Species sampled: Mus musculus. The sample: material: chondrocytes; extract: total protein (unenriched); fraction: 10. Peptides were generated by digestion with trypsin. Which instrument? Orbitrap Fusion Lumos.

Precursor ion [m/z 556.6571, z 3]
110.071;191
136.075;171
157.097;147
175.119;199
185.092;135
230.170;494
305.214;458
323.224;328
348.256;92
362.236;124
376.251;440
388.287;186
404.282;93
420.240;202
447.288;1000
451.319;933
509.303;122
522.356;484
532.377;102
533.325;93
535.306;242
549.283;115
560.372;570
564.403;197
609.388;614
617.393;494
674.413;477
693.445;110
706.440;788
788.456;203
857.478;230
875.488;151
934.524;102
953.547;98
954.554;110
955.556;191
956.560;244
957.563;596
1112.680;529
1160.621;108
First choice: [+304.2071]-AALGGNSSPSAK[+304.2071] - 0.99
Modified residues: a TMTpro tag on the N-terminus and a TMTpro tag on K12
Formula: C59[13C]14H124N16[15N]4O23
Mass error: -0.3 ppm
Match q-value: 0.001
Measured neutral mass: 1666.949 Da
Cleavage: one end was not made by the enzyme
Assignments: 157.097 internal SP-CO; 185.092 internal SP; 305.214 whole tag; 348.256 a1; 376.251 b1; 447.288 b2; 451.319 y1; 522.356 y2; 532.377 a3; 560.372 b3; 609.388 y3; 617.393 b4; 674.413 b5; 706.440 y4; 788.456 b6; 857.478 b7-H2O; 875.488 b7